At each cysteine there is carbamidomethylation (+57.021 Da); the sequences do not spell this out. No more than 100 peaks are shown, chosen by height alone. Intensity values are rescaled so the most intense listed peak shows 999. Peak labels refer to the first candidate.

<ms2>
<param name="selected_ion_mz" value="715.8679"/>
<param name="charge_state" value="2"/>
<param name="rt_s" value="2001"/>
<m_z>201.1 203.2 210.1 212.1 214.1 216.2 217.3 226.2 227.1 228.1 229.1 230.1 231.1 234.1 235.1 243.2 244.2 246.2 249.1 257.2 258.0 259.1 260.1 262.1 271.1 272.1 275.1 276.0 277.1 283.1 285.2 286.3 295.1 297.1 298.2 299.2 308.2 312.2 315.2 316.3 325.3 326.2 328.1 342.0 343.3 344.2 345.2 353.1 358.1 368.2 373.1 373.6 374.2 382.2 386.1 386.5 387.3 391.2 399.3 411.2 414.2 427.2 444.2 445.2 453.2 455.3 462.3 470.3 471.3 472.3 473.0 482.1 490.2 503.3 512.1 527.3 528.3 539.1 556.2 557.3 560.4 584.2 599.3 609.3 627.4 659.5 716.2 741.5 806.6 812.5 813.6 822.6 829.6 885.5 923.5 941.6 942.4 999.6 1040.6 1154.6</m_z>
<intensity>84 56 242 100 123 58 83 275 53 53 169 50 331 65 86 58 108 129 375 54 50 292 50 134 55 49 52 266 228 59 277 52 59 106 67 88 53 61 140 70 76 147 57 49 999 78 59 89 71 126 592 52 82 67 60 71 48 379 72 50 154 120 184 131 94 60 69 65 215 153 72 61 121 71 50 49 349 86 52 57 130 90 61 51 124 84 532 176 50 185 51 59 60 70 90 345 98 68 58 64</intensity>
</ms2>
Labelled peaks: 246.2 y2, 249.1 a2, 259.1 b2-H2O, 277.1 b2, 325.3 y3-H2O, 326.2 y3-NH3, 343.3 y3, 373.1 b3-H2O, 391.2 b3, 453.2 y4-H2O, 462.3 a4, 471.3 y4, 490.2 b4, 528.3 y5, 627.4 y6, 741.5 y7, 812.5 y8, 813.6 y8 isotope, 885.5 b8-H2O, 923.5 y9-H2O, 941.6 y9, 1040.6 y10, 1154.6 y11
First choice: EFNVEANVGKPQV (99%)
Modifications: none
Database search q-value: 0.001
Specificity: one end was not made by the enzyme
Order not fixed by the main ion series: E1-F2, Q12-V13

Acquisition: Enzyme used for proteolysis: trypsin. Precursors were fragmented using HCD. Low-resolution MS/MS; allow 0.5 m/z on fragment masses.